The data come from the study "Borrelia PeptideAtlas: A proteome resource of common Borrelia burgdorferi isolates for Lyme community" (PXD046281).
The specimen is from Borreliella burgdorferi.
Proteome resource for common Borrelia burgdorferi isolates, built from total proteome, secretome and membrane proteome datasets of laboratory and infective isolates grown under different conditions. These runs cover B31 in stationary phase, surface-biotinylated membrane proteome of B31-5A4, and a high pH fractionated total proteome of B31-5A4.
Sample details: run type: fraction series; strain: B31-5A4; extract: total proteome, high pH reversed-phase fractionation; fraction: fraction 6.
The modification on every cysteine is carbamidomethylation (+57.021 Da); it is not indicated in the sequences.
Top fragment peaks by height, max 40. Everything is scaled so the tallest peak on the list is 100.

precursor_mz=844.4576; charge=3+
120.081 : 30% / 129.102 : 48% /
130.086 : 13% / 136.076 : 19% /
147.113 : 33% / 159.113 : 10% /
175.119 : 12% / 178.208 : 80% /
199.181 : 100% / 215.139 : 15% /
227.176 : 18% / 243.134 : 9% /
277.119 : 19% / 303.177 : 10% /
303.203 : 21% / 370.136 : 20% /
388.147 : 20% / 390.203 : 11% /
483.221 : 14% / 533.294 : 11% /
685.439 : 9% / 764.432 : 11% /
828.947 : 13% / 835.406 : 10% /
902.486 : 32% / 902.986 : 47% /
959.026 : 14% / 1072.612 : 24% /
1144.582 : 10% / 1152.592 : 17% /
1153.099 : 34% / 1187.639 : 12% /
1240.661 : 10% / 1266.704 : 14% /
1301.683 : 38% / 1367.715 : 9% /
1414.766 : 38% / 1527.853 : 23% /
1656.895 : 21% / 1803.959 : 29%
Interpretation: LIGDNTIFEIINDNRVGITEGVK via the M+1 peak
Estimated probability: 90%
Other possibilities: n/a
Mods: none
Share of listed intensity explained: 76%
Backbone bonds with an ion: 12 of 22
Precursor neutral mass: 2530.351 Da (M+1 peak)
Order taken from the database: G3-T6, N14-I18, T19-E20, G21-V22
Fragment matches:
147.113  y1
303.203  y3
533.294  y5
1072.612  y10
1187.639  y11
1301.683  y12
1414.766  y13
1527.853  y14
764.432  y14++
1656.895  y15
828.947  y15++
1803.959  y16
902.486  y16++
959.026  y17++
1152.592  y21++
227.176  b2
129.102  y1-H2O
130.086  y1-NH3
199.181  a2
215.139  int TI
243.134  int EI
277.119  int FE
388.147  int GDNT
390.203  int IFE
120.081  immonium F
902.986  y16++ iso1
1153.099  y21++ iso1